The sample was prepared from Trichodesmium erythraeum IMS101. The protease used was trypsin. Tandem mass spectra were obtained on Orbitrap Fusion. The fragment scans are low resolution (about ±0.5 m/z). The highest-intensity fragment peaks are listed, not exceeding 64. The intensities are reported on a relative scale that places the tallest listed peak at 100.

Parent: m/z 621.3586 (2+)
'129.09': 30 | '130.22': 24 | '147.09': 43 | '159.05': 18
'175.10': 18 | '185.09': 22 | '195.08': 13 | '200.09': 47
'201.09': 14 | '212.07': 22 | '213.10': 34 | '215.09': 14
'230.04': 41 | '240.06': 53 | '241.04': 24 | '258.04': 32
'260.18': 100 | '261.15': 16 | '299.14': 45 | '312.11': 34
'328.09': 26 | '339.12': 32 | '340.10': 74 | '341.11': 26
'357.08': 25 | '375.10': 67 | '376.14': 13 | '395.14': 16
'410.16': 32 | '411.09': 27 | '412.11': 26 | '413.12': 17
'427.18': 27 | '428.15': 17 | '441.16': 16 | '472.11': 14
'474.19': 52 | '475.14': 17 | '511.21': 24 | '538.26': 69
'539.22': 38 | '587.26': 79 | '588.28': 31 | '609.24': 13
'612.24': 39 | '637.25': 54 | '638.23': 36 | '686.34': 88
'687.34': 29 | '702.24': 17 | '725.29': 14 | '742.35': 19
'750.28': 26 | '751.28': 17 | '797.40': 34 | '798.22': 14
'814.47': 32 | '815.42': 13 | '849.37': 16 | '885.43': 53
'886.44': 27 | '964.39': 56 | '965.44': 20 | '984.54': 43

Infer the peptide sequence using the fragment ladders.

From precursor m/z 621.3586 and charge 2+, the neutral mass comes to 1240.703 Da.

Starting from water plus a proton (19.018), the y series reads from the C-terminus:
y1 147.09: +128.07 = K/Q
y2 260.18: +113.09 = L/I
y3 375.10: +114.92 = D
y4 474.19: +99.09 = V
y5 587.26: +113.07 = L/I
y6 686.34: +99.08 = V
y7 814.47: +128.13 = K/Q
y8 885.43: +70.96 = A
y9 984.54: +99.11 = V
Gap between the last y ion and the whole peptide (MH+): 257.17 = a gap (could be A + W, or C(+57.02) + P, or E + K/Q, or R + T, in either order)

b series read N-terminus first; origin at a proton (1.007):
b2 258.04: +257.03 = a gap (could be A + W, or C(+57.02) + P, or E + K/Q, or R + T, in either order)
b3 357.08: +99.04 = V
b4 428.15: +71.07 = A

These steps get as far as <gap 257.03>VA(K/Q)VLVDL(K/Q), leaving the gaps open. L is written for L/I.

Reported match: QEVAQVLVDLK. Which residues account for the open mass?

- QE: calculated 257.101, observed 257.03
The whole peptide comes to 1240.703 Da, against 1240.703 measured.

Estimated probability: 99%
Fragment matches: 129.09 y1-H2O+, 147.09 y1+, 230.04 a2+, 240.06 b2-H2O+, 258.04 b2+, 260.18 y2+, 339.12 b3-H2O+, 340.10 b3-NH3+, 357.08 b3+, 375.10 y3+, 376.14 y3+ M+1, 410.16 b4-H2O+, 428.15 b4+, 474.19 y4+, 475.14 y4+ M+1, 587.26 y5+, 588.28 y5+ M+1, 612.24 precursor-H2O++, 637.25 b6-H2O+, 686.34 y6+, 687.34 y6+ M+1, 750.28 b7-H2O+, 814.47 y7+, 815.42 y7+ M+1, 849.37 b8-H2O+, 885.43 y8+, 886.44 y8+ M+1, 964.39 b9-H2O+, 984.54 y9+